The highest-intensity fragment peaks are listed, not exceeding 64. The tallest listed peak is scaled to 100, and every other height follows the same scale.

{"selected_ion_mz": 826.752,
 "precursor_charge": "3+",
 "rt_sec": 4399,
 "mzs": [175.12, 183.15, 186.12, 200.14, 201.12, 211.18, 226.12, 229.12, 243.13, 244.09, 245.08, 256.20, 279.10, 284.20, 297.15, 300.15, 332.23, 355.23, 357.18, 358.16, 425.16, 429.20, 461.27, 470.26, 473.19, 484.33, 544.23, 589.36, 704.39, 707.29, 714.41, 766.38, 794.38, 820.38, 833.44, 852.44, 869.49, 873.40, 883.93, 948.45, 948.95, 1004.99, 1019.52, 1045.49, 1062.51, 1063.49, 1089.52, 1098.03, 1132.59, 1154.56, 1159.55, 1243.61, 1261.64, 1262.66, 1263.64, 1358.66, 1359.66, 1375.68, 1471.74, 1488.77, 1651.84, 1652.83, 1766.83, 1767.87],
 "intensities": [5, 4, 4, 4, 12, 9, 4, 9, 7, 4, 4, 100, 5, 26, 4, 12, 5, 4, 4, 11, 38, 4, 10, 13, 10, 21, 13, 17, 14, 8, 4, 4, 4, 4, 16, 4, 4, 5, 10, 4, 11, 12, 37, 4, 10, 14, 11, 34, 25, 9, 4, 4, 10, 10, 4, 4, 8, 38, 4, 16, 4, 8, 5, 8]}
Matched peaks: 186.12 [internal GK]; 201.12 [internal DL-CO]; 229.12 [internal DL]; 243.13 [internal LE]; 244.09 [internal NE]; 245.08 [internal ED]; 256.20 [a2]; 279.10 [internal DY]; 284.20 [b2]; 300.15 [internal LAD]; 332.23 [y3]; 355.23 [b3]; 357.18 [internal LNE]; 358.16 [internal DLE]; 429.20 [internal ADLE]; 461.27 [y4]; 470.26 [b4]; 473.19 [internal DLED]; 589.36 [y5]; 704.39 [y6]; 833.44 [y7]; 883.93 [y14++]; 948.45 [y15++]; 1004.99 [y16++]; 1019.52 [y8]; 1062.51 [y17++]; 1089.52 [y18-NH3++]; 1098.03 [y18++]; 1132.59 [y9]; 1154.56 [y19++]; 1243.61 [y10-H2O]; 1261.64 [y10]; 1358.66 [y11-NH3]; 1375.68 [y11]; 1471.74 [y12-NH3]; 1488.77 [y12]; 1651.84 [y13]; 1766.83 [y14]
Match: (+57.02)-ILADLEDYLNELWEDKEGKK
Certainty: fairly high
Mods: carbamidomethylation on the N-terminus | Chemical formula: C111H172N26O38 | Explained intensity: 72% | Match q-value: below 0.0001

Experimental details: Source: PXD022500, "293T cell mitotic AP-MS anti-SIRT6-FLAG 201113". The biological source of the sample is Homo sapiens. Sample details: strain: HEK293T; material: cells; treatment: paclitaxel (mitotic arrest); time: mitosis; medium: DMEM with 10% fetal bovine serum; extract: anti-FLAG immunoprecipitation, in-gel digest. Digestion of the proteins employed trypsin. Acquisition: HCD on Q Exactive HF.